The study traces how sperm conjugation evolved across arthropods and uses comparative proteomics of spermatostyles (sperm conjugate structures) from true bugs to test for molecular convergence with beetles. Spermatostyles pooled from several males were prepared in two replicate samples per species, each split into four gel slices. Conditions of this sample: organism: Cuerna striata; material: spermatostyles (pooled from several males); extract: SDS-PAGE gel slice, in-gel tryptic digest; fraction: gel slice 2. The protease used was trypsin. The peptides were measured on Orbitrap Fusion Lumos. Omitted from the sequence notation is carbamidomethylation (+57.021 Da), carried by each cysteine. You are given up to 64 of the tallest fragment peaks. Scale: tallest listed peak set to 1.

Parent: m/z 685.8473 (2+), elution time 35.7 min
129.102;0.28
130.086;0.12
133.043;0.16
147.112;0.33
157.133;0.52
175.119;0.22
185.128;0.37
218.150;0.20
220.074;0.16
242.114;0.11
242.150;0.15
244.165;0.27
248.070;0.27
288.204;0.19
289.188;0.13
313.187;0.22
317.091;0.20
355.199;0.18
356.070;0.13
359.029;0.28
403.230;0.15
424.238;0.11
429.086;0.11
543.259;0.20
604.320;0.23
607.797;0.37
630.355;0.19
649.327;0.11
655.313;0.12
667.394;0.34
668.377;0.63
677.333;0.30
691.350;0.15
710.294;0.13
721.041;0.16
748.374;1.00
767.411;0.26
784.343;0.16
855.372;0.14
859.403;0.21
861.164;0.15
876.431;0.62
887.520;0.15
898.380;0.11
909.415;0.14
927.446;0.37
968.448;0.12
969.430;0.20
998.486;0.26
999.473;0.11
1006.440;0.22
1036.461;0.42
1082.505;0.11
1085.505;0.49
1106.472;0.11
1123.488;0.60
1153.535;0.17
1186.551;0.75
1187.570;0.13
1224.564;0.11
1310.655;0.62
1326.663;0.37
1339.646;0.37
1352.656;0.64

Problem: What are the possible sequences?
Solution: ALTSACHNLNAAK (prob. 99%)

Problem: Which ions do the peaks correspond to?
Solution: 129.102 y1-H2O; 130.086 y1-NH3; 133.043 imm C(cam); 147.112 y1; 157.133 a2; 185.128 b2; 218.150 y2; 289.188 y3; 355.199 b4-H2O; 403.230 y4; 543.259 y10 2+; 630.355 y6; 677.333 prec-NH3 2+; 767.411 y7; 855.372 b8; 927.446 y8; 968.448 b9; 998.486 y9; 1082.505 b10; 1085.505 y10; 1153.535 b11; 1186.551 y11; 1224.564 b12

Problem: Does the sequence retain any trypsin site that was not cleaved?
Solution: No.

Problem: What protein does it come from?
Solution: Uncharacterized protein (g.12132, A0A1B6EU44, Cuerna arida), residues 209 to 221.

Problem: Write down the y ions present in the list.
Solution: y1, y2, y3, y4, y6, y7, y8, y9, y10 and y11.

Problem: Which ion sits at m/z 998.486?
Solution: The ion y9 accounts for m/z 998.486: the last 9 residues (ACHNLNAAK), charge 1+.